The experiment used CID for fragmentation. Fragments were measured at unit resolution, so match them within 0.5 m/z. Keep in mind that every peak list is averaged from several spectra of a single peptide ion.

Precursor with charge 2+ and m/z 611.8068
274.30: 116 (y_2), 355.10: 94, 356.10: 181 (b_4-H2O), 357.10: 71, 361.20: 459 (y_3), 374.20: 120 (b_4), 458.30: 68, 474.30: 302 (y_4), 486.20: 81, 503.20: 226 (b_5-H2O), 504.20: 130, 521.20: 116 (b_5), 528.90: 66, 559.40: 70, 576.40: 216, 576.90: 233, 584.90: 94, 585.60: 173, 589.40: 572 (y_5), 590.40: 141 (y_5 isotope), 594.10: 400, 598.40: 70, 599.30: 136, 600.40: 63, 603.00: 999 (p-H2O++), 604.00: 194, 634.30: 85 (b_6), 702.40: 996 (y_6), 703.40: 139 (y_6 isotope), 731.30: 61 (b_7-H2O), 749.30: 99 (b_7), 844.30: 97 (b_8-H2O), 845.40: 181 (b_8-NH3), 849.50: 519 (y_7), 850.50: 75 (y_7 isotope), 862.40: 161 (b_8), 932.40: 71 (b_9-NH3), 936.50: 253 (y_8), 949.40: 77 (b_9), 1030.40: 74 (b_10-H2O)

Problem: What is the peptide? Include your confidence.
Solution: DGNSFLDLSVR
Probability: 99%

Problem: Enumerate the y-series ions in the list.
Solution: y2, y3, y4, y5, y6, y7 and y8.

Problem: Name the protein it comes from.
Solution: Probable UTP--glucose-1-phosphate uridylyltransferase (fyu1, P78811), residues 136 to 146.

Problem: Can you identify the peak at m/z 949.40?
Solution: The peak at m/z 949.40 is b_9: the first 9 residues (DGNSFLDLS), charge 1+.